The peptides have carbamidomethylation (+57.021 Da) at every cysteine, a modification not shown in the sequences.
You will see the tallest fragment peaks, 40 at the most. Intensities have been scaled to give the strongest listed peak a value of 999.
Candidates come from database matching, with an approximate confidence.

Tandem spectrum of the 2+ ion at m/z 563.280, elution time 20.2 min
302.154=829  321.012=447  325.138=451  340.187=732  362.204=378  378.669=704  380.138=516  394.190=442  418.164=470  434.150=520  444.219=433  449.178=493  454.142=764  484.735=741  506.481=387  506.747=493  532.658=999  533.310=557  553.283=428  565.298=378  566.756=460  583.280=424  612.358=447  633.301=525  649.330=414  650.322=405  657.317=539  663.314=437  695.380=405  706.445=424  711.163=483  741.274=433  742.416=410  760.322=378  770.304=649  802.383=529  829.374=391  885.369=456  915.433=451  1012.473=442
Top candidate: LPEHWTNTK
ID confidence: confident
Bond coverage: 5 of 8
Precursor neutral mass: 1124.545 Da
Explained peaks:
| m/z | ion |
|---|---|
| 362.204 | y3 |
| 649.330 | y5 |
| 915.433 | y7 |
| 506.747 | y8²⁺ |
| 340.187 | b3 |

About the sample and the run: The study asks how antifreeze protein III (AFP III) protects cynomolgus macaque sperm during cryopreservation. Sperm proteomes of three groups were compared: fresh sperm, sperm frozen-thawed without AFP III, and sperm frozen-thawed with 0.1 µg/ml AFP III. Experimental condition: organism: Macaca fascicularis; material: sperm. Digestion enzyme: trypsin. The spectra were recorded on timsTOF Pro.